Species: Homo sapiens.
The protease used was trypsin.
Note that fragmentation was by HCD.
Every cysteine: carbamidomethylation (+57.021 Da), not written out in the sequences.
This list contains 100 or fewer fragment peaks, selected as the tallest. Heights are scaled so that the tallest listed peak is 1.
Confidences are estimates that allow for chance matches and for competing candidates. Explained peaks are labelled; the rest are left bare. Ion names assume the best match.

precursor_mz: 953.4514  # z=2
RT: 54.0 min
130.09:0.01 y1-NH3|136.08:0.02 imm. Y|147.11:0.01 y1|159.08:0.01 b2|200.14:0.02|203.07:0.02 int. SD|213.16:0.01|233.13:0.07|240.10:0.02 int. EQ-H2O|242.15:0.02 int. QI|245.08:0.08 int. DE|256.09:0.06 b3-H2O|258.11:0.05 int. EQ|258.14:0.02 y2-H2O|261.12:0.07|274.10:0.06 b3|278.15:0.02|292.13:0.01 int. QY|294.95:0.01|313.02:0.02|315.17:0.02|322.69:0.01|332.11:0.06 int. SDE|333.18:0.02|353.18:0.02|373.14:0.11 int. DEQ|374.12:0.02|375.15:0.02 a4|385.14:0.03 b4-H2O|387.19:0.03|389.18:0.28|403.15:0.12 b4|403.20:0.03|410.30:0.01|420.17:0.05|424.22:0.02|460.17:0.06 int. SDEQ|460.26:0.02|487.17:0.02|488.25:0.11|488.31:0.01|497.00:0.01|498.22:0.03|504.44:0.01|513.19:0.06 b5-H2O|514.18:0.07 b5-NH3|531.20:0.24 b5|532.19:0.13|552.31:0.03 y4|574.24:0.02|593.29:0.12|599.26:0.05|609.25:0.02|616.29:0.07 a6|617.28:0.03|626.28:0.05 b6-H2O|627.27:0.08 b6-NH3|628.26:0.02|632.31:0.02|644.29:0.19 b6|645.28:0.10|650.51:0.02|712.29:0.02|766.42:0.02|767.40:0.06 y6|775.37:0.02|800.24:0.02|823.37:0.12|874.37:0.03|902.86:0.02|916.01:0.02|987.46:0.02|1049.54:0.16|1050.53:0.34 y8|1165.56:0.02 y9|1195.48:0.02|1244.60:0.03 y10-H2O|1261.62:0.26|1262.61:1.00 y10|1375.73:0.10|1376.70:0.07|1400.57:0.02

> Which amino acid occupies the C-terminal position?
K = lysine.

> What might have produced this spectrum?
ASDEQIPDPWSQYLQ[+0.9840]K, probable / ASDEQIPDPWSQ[+0.9840]YLQK, unlikely
Same sequence; the site is what is uncertain.